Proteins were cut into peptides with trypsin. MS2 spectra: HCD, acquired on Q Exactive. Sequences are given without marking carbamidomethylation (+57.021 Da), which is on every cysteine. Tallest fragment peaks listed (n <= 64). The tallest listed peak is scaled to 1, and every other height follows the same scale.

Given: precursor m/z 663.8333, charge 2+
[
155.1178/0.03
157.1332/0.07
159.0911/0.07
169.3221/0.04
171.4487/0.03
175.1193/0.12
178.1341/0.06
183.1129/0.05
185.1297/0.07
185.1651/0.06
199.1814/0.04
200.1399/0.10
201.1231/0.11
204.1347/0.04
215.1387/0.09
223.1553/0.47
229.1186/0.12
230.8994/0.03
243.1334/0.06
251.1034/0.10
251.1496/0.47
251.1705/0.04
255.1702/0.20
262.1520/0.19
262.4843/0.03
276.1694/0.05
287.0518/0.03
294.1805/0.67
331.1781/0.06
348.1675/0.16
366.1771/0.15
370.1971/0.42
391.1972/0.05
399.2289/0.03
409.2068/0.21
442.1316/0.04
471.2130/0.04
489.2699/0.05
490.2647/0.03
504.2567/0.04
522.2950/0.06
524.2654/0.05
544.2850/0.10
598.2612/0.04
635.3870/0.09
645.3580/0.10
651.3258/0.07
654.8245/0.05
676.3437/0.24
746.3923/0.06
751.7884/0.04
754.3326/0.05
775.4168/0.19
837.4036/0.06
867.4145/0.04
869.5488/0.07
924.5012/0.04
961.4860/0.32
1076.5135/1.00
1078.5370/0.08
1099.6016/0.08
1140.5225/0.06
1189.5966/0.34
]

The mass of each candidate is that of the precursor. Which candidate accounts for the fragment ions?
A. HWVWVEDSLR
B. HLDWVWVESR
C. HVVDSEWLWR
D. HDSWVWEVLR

(B)

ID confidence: 99%
Fragment assignments: 159.0911: imm(W), 175.1193: y1, 201.1231: int LD-CO, 223.1553: a2, 229.1186: int LD, 251.1496: b2, 262.1520: y2, 348.1675: b3-H2O, 366.1771: b3, 391.1972: y3, 490.2647: y4, 524.2654: b8-H2O++, 651.3258: b5, 654.8245: precursor-H2O++, 676.3437: y5, 775.4168: y6, 837.4036: b6, 961.4860: y7, 1076.5135: y8, 1189.5966: y9